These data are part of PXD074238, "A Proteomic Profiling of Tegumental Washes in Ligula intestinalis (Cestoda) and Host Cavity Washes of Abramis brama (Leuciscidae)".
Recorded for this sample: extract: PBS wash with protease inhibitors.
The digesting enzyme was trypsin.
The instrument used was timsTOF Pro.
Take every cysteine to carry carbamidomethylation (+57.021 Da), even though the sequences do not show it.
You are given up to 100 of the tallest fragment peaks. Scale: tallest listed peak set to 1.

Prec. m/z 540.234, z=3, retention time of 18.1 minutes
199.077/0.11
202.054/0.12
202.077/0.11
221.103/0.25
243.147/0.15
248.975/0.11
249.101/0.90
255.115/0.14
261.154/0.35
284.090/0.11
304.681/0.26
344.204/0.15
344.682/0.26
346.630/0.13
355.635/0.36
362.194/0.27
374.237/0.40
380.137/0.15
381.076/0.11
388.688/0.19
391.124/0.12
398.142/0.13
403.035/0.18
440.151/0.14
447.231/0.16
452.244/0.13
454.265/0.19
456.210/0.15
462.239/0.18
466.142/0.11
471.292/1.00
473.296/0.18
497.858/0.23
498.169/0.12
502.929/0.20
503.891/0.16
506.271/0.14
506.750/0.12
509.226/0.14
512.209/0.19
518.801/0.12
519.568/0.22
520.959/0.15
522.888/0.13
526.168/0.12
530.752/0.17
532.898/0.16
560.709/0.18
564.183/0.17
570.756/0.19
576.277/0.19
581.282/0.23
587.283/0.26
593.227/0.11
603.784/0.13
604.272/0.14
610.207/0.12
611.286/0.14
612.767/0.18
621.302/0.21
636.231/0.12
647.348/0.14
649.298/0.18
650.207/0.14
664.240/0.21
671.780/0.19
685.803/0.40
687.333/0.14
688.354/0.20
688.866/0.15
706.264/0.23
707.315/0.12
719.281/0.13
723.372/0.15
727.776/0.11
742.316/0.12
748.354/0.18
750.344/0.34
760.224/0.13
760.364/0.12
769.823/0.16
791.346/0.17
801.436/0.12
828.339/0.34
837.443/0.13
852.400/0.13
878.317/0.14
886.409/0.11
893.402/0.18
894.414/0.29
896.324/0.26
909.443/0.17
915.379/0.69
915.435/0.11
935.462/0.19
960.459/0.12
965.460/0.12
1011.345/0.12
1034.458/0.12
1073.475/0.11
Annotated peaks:
* 221.103 = a2
* 249.101 = b2
* 261.154 = y2
* 304.681 = y5++
* 346.630 = b6-H2O++
* 355.635 = b6++
* 362.194 = y6++
* 374.237 = y3
* 380.137 = b3
* 440.151 = b8-NH3++
* 454.265 = y4-NH3
* 471.292 = y4
* 611.286 = y11-H2O++
* 685.803 = y12++
* 723.372 = y6
* 878.317 = b8-H2O
* 896.324 = b8
* 909.443 = y8
* 1011.345 = b9
Putative peptide: (-17.03)-QHMDNTGEDHPLNK (confident, 99%)
Theoretical neutral mass: 1617.6842 Da
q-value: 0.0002
Precursor neutral mass: 1617.680 Da
Order taken from the database: Q1-H2, D4-T6, G7-E8, N13-K14